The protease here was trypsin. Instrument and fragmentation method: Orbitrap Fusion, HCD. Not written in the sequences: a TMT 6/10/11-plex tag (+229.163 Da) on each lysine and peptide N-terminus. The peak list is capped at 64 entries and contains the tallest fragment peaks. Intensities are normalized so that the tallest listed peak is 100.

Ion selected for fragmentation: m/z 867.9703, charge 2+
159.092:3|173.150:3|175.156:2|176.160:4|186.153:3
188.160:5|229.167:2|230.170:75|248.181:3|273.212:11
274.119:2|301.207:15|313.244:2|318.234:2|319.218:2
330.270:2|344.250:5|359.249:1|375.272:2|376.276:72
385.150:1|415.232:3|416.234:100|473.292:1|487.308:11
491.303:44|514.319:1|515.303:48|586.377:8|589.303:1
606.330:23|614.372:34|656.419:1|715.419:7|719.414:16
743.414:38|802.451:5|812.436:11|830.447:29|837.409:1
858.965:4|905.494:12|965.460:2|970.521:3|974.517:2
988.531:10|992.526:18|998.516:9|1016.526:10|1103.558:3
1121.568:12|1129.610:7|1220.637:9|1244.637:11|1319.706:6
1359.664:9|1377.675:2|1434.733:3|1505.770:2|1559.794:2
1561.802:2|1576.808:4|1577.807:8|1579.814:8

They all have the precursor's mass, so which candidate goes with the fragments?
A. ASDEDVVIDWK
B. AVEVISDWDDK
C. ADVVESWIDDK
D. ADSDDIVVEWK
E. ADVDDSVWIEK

The answer is C. Match counts for b and y ions: 4 for A, 8 for B, 20 for C, 6 for D and 8 for E.

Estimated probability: 99%
Fragment ions:
  416.234 b2
  230.170 tag ion
  376.276 y1
  515.303 b3
  491.303 y2
  743.414 b5
  614.372 b4
  830.447 b6
  606.330 y3
  992.526 y6
  719.414 y4
  301.207 b1
  1121.568 y7
  905.494 y5
  487.308 a3
  1244.637 b9
  273.212 a1
  812.436 b6-H2O
  1016.526 b7
  988.531 a7
  998.516 b7-H2O
  1359.664 b10
  1220.637 y8
  586.377 a4
  715.419 a5
  1129.610 b8
  1319.706 y9
  802.451 a6
  858.965 p-H2O^2
  159.092 imm(W)
  1103.558 y7-H2O
  1434.733 y10
  274.119 int. SW
  974.517 y6-H2O
  473.292 y2-H2O
  359.249 y1-NH3
  589.303 y3-NH3